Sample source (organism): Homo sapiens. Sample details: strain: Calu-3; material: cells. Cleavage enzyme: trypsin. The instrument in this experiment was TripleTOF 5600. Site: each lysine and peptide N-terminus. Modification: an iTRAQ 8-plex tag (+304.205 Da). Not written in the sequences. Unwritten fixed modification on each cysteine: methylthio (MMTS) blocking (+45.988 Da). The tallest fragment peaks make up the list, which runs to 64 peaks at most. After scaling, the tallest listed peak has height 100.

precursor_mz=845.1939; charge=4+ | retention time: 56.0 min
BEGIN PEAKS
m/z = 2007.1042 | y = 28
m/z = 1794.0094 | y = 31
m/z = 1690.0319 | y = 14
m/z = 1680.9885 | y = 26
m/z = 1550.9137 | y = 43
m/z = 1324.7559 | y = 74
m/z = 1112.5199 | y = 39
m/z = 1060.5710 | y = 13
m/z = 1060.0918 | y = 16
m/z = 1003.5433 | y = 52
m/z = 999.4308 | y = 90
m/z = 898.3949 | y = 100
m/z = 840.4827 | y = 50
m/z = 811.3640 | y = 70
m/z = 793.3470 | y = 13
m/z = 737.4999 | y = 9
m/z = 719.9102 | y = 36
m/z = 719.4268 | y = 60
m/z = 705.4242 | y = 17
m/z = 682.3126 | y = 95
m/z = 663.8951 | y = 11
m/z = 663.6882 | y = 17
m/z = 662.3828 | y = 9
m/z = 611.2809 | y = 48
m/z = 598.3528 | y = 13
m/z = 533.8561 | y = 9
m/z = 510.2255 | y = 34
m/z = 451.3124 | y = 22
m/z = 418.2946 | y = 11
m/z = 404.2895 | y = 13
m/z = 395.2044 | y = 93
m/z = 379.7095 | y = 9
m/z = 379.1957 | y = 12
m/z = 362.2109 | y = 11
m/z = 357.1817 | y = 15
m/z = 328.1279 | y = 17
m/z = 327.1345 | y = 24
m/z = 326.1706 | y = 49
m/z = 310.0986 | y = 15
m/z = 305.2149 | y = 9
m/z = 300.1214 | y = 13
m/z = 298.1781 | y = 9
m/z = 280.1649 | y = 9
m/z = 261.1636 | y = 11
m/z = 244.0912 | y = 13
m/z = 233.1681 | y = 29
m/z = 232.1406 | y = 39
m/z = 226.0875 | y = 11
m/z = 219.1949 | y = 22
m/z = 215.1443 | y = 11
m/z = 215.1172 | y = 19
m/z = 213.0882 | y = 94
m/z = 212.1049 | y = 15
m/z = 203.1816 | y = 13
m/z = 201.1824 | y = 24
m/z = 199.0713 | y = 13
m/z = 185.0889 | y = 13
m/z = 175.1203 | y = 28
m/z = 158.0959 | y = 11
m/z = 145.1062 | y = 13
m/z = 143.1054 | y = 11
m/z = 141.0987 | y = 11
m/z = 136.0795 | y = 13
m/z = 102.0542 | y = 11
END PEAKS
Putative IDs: {"KLSEEEILENPDLFLTSEATDYGR": "99%"}
Mods: only the fixed ones | Molecular formula: C135[13C]14H237N35[15N]2O51 | Error: -1.0 ppm | Backbone bonds with an ion: 19 of 23 | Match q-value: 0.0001 | Source protein: Reticulocalbin-2 (RCN2, Q14257) | Precursor neutral mass: 3376.746 Da | Order not fixed by the main ion series: L2-E5, P11-D12
Ions assigned:
BEGIN PEAKS
m/z = 2007.1042 | y = 28 | label = unknown
m/z = 1794.0094 | y = 31 | label = b10+
m/z = 1690.0319 | y = 14 | label = unknown
m/z = 1680.9885 | y = 26 | label = unknown
m/z = 1550.9137 | y = 43 | label = b8+
m/z = 1324.7559 | y = 74 | label = b6+
m/z = 1112.5199 | y = 39 | label = y10+
m/z = 1060.5710 | y = 13 | label = unknown
m/z = 1060.0918 | y = 16 | label = b13++
m/z = 1003.5433 | y = 52 | label = b12++
m/z = 999.4308 | y = 90 | label = y9+
m/z = 898.3949 | y = 100 | label = y8+
m/z = 840.4827 | y = 50 | label = b9++
m/z = 811.3640 | y = 70 | label = y7+
m/z = 793.3470 | y = 13 | label = y7-H2O+
m/z = 737.4999 | y = 9 | label = b1+
m/z = 719.9102 | y = 36 | label = unknown
m/z = 719.4268 | y = 60 | label = b7++
m/z = 705.4242 | y = 17 | label = unknown
m/z = 682.3126 | y = 95 | label = y6+
m/z = 663.8951 | y = 11 | label = unknown
m/z = 663.6882 | y = 17 | label = unknown
m/z = 662.3828 | y = 9 | label = unknown
m/z = 611.2809 | y = 48 | label = y5+
m/z = 598.3528 | y = 13 | label = b5++
m/z = 533.8561 | y = 9 | label = unknown
m/z = 510.2255 | y = 34 | label = y4+
m/z = 451.3124 | y = 22 | label = unknown
m/z = 418.2946 | y = 11 | label = unknown
m/z = 404.2895 | y = 13 | label = unknown
m/z = 395.2044 | y = 93 | label = y3+
m/z = 379.7095 | y = 9 | label = unknown
m/z = 379.1957 | y = 12 | label = unknown
m/z = 362.2109 | y = 11 | label = unknown
m/z = 357.1817 | y = 15 | label = unknown
m/z = 328.1279 | y = 17 | label = unknown
m/z = 327.1345 | y = 24 | label = unknown
m/z = 326.1706 | y = 49 | label = int. PDL
m/z = 310.0986 | y = 15 | label = unknown
m/z = 305.2149 | y = 9 | label = intact tag
m/z = 300.1214 | y = 13 | label = unknown
m/z = 298.1781 | y = 9 | label = unknown
m/z = 280.1649 | y = 9 | label = unknown
m/z = 261.1636 | y = 11 | label = unknown
m/z = 244.0912 | y = 13 | label = int. EN
m/z = 233.1681 | y = 29 | label = unknown
m/z = 232.1406 | y = 39 | label = y2+
m/z = 226.0875 | y = 11 | label = unknown
m/z = 219.1949 | y = 22 | label = unknown
m/z = 215.1443 | y = 11 | label = unknown
m/z = 215.1172 | y = 19 | label = y2-NH3+
m/z = 213.0882 | y = 94 | label = int. PD
m/z = 212.1049 | y = 15 | label = int. NP
m/z = 203.1816 | y = 13 | label = unknown
m/z = 201.1824 | y = 24 | label = unknown
m/z = 199.0713 | y = 13 | label = unknown
m/z = 185.0889 | y = 13 | label = unknown
m/z = 175.1203 | y = 28 | label = y1+
m/z = 158.0959 | y = 11 | label = unknown
m/z = 145.1062 | y = 13 | label = unknown
m/z = 143.1054 | y = 11 | label = unknown
m/z = 141.0987 | y = 11 | label = unknown
m/z = 136.0795 | y = 13 | label = unknown
m/z = 102.0542 | y = 11 | label = E immonium
END PEAKS